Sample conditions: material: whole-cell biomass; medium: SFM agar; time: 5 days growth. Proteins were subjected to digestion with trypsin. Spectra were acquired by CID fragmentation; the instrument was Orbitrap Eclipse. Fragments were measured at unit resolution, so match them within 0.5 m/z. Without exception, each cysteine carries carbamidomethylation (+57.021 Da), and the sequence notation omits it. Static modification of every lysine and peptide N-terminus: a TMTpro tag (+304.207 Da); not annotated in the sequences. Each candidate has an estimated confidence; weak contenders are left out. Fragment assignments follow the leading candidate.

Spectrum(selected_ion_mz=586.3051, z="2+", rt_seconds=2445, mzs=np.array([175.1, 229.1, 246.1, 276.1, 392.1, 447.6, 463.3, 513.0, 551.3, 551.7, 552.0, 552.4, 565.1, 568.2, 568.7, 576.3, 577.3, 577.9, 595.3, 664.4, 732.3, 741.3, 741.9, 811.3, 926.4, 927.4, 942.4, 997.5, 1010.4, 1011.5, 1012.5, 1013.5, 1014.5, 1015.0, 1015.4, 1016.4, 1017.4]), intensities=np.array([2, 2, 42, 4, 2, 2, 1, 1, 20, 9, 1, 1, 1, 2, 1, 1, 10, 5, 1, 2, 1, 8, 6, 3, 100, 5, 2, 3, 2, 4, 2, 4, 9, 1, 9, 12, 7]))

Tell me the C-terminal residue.
Arginine, written R.

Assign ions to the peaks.
m/z 175.1: y1
m/z 246.1: y2
m/z 392.1: b1
m/z 463.3: b2
m/z 664.4: b4
m/z 811.3: b5
m/z 926.4: b6
m/z 927.4: b6 M+1
m/z 997.5: b7

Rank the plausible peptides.
SANSFDAR
Match confidence: very strong, 99%

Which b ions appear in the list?
b1, b2, b4, b5, b6 and b7.